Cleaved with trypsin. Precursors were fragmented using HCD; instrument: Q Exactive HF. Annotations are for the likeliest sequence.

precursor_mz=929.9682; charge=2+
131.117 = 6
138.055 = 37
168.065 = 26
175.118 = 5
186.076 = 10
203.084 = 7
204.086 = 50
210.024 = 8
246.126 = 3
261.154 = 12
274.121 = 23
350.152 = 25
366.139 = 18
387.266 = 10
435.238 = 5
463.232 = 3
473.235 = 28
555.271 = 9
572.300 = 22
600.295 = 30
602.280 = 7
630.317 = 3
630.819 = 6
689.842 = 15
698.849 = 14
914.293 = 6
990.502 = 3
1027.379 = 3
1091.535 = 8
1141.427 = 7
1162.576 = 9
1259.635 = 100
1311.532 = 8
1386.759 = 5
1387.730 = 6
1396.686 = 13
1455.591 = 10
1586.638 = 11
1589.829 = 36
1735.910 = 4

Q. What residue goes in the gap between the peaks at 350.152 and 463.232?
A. Here the gap is 113.080, a match for leucine or isoleucine (L/I) with its residue mass of 113.084.

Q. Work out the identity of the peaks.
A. y1 +R = 175.12, y3 +LV = 387.27, y9 = 990.50, y10 +T = 1091.54, y11 +A = 1162.58, y12 +P = 1259.64, y12 2+ = 630.32, y13 +H = 1396.69, y13 2+ = 698.85, b2 +MA = 203.08, b3 +F = 350.15, b4 +I = 463.23, b5 +H = 600.30, y13-H2O 2+ = 689.84, a4 = 435.24, a5 = 572.30

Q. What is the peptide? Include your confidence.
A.
1) MAFIHPATGGYNPDLVR, 99%